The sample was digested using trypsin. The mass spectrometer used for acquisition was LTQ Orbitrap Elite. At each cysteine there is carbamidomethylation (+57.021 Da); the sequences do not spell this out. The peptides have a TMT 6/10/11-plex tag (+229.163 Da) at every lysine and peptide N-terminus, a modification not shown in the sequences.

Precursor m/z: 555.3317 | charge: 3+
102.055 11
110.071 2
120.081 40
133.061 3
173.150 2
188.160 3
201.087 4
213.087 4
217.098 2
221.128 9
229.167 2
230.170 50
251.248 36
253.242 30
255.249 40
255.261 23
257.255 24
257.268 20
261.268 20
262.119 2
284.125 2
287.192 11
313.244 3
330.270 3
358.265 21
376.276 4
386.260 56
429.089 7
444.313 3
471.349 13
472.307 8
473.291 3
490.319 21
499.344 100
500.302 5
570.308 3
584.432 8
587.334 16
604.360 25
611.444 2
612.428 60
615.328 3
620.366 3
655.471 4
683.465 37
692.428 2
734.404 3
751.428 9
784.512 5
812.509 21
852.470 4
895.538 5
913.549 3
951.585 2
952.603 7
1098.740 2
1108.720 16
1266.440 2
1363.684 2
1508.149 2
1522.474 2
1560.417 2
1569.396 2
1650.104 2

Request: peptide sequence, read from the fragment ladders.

With m/z 555.3317 and charge 3+, the precursor has a neutral mass of 1662.973 Da.

The y-ion series, read from the C-terminus, with a start of 19.018 (water plus a proton):
y1 133.061: +114.043 = N
y2 490.319: +357.258 = K(+229.16)
y3 604.360: +114.041 = N
y4 751.428: +147.068 = F
y5 852.470: +101.042 = T
Going from the last y ion to the whole peptide (MH+): 811.51 = unidentified residues

We read the b series from the N-terminus, starting from a proton (1.007):
b1 287.192: +286.185 = G with the terminal +229.16
b2 386.260: +99.068 = V
b3 499.344: +113.084 = L/I
b4 612.428: +113.084 = L/I
b5 683.465: +71.037 = A
b6 812.509: +129.044 = E
b7 913.549: +101.040 = T

The match is GVIIAETFNKN (calculated mass 1662.971 Da). Caveat: nothing in these steps tells L from I.

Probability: 0.99
What each peak is: 102.055 = imm. E, 120.081 = imm. F, 133.061 = y1, 201.087 = internal-AE, 230.170 = cleaved tag, 262.119 = internal-FN, 287.192 = b1, 358.265 = a2, 386.260 = b2, 471.349 = a3, 472.307 = y2-H2O, 473.291 = y2-NH3, 490.319 = y2, 499.344 = b3, 584.432 = a4, 587.334 = y3-NH3, 604.360 = y3, 612.428 = b4, 655.471 = a5, 683.465 = b5, 734.404 = y4-NH3, 751.428 = y4, 784.512 = a6, 812.509 = b6, 852.470 = y5, 895.538 = b7-H2O, 913.549 = b7